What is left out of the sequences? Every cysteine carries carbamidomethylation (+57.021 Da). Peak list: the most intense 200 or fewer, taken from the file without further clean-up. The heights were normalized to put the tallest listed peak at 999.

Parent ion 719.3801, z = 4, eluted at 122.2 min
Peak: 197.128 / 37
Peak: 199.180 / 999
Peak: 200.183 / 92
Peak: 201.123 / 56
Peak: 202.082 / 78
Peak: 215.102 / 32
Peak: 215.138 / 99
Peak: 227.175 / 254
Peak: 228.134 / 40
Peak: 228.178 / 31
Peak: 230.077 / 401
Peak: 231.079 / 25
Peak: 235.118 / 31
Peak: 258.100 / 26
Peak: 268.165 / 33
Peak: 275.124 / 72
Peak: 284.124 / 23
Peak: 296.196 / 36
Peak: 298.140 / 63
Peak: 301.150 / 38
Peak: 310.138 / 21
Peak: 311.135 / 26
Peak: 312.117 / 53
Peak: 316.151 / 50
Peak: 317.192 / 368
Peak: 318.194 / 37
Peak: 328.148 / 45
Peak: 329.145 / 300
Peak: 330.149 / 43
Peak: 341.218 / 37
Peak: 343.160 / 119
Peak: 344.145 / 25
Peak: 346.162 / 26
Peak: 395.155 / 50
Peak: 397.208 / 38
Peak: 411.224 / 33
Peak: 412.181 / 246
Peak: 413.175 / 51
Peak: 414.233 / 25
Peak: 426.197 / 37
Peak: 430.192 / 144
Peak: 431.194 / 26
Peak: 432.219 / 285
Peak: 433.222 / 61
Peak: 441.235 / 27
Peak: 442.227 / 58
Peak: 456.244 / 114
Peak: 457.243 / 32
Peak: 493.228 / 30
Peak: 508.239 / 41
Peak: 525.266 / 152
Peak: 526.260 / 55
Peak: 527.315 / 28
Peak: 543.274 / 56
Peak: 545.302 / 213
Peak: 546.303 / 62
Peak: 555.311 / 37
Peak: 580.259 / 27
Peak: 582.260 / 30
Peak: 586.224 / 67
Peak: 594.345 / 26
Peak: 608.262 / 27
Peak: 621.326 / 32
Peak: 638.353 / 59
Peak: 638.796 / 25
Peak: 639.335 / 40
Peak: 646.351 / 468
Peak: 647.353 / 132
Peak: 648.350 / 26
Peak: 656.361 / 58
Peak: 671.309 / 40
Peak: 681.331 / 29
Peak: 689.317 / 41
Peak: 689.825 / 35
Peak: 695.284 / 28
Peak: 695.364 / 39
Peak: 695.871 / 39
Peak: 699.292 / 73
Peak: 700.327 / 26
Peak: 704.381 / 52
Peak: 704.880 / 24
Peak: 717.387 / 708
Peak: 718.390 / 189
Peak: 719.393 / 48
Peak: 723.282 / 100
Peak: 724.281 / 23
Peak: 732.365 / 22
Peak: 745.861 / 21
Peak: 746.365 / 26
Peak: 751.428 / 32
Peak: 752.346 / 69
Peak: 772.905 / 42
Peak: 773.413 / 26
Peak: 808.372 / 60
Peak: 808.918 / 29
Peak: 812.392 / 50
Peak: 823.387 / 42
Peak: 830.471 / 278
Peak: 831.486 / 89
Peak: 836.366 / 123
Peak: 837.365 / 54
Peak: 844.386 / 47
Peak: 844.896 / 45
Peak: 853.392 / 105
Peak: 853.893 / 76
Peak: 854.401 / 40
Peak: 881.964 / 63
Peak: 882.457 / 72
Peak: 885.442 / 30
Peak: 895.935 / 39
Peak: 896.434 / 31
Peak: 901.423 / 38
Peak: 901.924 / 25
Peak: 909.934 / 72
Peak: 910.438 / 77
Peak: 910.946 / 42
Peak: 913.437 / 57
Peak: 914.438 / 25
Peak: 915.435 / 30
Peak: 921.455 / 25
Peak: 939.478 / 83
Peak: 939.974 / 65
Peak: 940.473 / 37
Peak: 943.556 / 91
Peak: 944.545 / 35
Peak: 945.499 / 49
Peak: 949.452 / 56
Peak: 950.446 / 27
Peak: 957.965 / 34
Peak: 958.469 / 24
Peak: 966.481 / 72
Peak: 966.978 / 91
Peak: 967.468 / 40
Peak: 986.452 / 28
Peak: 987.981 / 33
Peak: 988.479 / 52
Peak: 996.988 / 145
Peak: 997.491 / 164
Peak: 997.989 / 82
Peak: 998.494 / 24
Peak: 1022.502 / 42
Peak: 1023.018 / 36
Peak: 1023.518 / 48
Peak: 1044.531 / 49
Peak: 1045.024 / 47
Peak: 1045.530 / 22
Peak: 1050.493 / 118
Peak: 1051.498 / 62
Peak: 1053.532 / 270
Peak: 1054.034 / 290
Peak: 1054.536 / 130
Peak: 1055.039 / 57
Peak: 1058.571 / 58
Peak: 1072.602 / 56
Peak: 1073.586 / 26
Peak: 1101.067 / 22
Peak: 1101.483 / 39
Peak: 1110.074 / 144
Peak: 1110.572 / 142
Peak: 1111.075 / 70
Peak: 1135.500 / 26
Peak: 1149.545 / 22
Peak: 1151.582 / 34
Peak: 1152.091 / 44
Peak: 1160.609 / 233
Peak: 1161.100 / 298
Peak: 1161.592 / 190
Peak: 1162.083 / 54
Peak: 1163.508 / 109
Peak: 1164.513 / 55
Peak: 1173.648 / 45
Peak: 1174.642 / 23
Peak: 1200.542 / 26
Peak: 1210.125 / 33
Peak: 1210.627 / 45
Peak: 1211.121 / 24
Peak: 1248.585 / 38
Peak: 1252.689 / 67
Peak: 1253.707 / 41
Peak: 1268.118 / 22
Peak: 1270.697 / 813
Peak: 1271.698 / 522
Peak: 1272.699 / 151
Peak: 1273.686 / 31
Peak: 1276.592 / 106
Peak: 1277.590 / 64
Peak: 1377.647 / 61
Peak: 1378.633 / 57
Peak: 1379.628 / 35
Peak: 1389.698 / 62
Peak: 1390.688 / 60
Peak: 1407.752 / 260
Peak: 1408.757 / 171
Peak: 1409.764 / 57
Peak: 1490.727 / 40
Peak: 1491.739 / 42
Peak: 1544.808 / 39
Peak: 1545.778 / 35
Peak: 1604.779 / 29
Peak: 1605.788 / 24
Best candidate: LINDVTIIDDFAHHPTEIIATLDAAR, probability 99%
Modified residues: none; Molecular formula: C128H204N34O41; Mass error: -0.4 ppm; Cleavages seen: 21 of 25; Protein: UDP-N-acetylmuramate--L-alanine ligase (murC, Q8DSP4)
Peak annotations:
199.180 → a2+
1270.697 → y12+
717.387 → y7+
1271.698 → y12+ isotope
646.351 → y6+
230.077 → internal ND
317.192 → y3+
329.145 → internal NDV
1054.034 → y19++ isotope
432.219 → y4+
830.471 → y8+
1053.532 → y19++
1407.752 → y13+
227.175 → b2+
545.302 → y5+
718.390 → y7+ isotope
1408.757 → y13+ isotope
997.491 → y18++ isotope
1272.699 → y12+ 2nd isotope
996.988 → y18++
1110.074 → y20++
430.192 → internal NDVT
1110.572 → y20++ isotope
647.353 → y6+ isotope
1054.536 → y19++ 2nd isotope
343.160 → internal IND
456.244 → b4+
215.138 → internal TI
200.183 → a2+ isotope
943.556 → y9+
966.978 → b17++ isotope
939.478 → y17++
997.989 → y18++ 2nd isotope
202.082 → internal ND-CO
966.481 → b17++
275.124 → internal HH
1111.075 → y20++ 2nd isotope
1252.689 → y12-H2O+
939.974 → y17++ isotope
881.964 → y16++
298.140 → internal DVT-H2O
546.303 → y5+ isotope
433.222 → y4+ isotope
638.353 → b6-H2O+
442.227 → internal INDV
656.361 → b6+
1409.764 → y13+ 2nd isotope
1055.039 → y19++ 3rd isotope
201.123 → internal VT
1072.602 → y10+
988.479 → y18-NH3++
704.381 → y13++
316.151 → internal DVT
1044.531 → y19-H2O++
1023.518 → b18++ isotope
719.393 → y7+ 2nd isotope
1045.024 → y19-H2O++ isotope
328.148 → internal PTE
1173.648 → y11+
1210.627 → y22++ isotope
1152.091 → y21-H2O++ isotope
330.149 → internal NDV isotope
772.905 → y14++
639.335 → b6-NH3+
228.134 → internal IN
1544.808 → y14+
695.871 → y13-NH3++
318.194 → y3+ isotope
341.218 → b3+
197.128 → internal TI-H2O
940.473 → y17++ 2nd isotope
555.311 → b5+
1023.018 → b18++
957.965 → b17-NH3++
1151.582 → y21-H2O++
987.981 → y18-H2O++
1210.125 → y22++
751.428 → b7-H2O+
215.102 → internal DV
228.178 → b2+ isotope
235.118 → internal HP
493.228 → internal FAHH
527.315 → a5+
441.235 → internal PTEI
346.162 → internal AHH
773.413 → y14++ isotope
431.194 → internal NDVT isotope
648.350 → y6+ 2nd isotope
231.079 → internal ND isotope
344.145 → internal IDD
1211.121 → y22++ 2nd isotope
958.469 → b17-NH3++ isotope
704.880 → y13++ isotope
998.494 → y18++ 3rd isotope
1174.642 → y11+ isotope
1101.067 → y20-H2O++
1045.530 → y19-H2O++ 2nd isotope
310.138 → internal PTE-H2O

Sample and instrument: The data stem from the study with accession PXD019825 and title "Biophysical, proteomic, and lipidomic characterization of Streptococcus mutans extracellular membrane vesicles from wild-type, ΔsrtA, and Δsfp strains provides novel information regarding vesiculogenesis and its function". The material is from Streptococcus mutans serotype C. Sample details: material: cytoplasmic membrane; medium: Terleckyj defined medium; genotype: srtA deletion. The peptides result from digestion with trypsin. The spectra were recorded on Q Exactive HF.